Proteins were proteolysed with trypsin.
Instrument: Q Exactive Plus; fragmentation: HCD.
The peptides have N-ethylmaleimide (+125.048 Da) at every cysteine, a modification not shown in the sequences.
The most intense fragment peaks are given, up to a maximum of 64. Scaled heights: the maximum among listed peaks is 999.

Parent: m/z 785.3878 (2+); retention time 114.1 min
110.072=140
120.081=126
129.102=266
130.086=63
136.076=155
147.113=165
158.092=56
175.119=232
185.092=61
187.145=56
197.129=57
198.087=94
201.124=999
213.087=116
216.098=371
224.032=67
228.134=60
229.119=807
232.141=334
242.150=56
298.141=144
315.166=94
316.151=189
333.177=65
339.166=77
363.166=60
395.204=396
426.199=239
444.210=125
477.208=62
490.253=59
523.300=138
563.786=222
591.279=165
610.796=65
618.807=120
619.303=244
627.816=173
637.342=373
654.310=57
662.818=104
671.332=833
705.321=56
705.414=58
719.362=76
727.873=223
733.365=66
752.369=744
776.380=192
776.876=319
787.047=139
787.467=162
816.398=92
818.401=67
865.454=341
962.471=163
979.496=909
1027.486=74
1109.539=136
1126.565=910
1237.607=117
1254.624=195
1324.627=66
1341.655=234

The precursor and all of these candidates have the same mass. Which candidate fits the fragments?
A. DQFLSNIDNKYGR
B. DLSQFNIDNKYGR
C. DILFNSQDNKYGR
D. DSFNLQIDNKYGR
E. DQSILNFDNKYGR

Candidate B, DLSQFNIDNKYGR. How many b and y ions does each candidate match? 13 for A, 22 for B, 11 for C, 10 for D and 12 for E.

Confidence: 99%
Ion assignments:
175.119 → y1
232.141 → y2
395.204 → y3
523.300 → y4
637.342 → y5
752.369 → y6
865.454 → y7
979.496 → y8
490.253 → y8++
1126.565 → y9
563.786 → y9++
1254.624 → y10
627.816 → y10++
1341.655 → y11
671.332 → y11++
727.873 → y12++
229.119 → b2
316.151 → b3
444.210 → b4
591.279 → b5
705.321 → b6
818.401 → b7
158.092 → y1-NH3
962.471 → y8-NH3
1109.539 → y9-NH3
1237.607 → y10-NH3
618.807 → y10-H2O++
619.303 → y10-NH3++
1324.627 → y11-NH3
662.818 → y11-NH3++
719.362 → y12-NH3++
298.141 → b3-H2O
426.199 → b4-H2O
201.124 → a2
776.380 → parent-H2O++
776.876 → parent-NH3++
198.087 → int(SQ-H2O)
216.098 → int(SQ)
228.134 → int(NI)
363.166 → int(SQF)
477.208 → int(SQFN)
120.081 → immonium F
136.076 → immonium Y